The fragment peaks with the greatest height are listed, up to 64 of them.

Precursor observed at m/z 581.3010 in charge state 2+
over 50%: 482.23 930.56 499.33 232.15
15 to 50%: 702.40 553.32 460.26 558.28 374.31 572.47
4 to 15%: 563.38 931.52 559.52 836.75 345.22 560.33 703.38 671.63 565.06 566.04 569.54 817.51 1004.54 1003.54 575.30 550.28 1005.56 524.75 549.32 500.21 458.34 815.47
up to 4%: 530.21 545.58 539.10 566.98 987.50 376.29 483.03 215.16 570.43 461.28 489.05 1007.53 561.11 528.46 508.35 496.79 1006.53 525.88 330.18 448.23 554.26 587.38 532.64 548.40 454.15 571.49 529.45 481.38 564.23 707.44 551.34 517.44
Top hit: (tmt)-DIEDLDGR [99%]
Mods: a TMT 6/10/11-plex tag on the N-terminus; Elemental formula: C45[13C]4H81N12[15N]O19; Precursor mass error: -0.2 ppm; Matched intensity: 44%; Bond coverage: 7 of 7; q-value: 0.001; Protein: Cytidine monophosphate-N-acetylneuraminic acid hydroxylase (Cmah, Q61419); Location: 64-71
Fragment ions: [(232.15, "y2"), (460.26, "y4"), (575.30, "y5"), (817.51, "y7"), (345.22, "b1"), (458.34, "b2"), (587.38, "b3"), (702.40, "b4"), (815.47, "b5"), (930.56, "b6"), (987.50, "b7"), (215.16, "y2-NH3"), (330.18, "y3-NH3"), (558.28, "y5-NH3"), (572.47, "parent-H2O^2+"), (461.28, "y4 iso1"), (703.38, "b4 iso1"), (931.52, "b6 iso1")]

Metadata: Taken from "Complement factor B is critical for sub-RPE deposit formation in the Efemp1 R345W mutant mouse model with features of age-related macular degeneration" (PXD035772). Origin (species): Mus musculus. The peptides result from digestion with trypsin. For these measurements the instrument was Orbitrap Fusion Lumos and fragmentation was done by CID. MS2 resolution: low (0.5 m/z tolerance).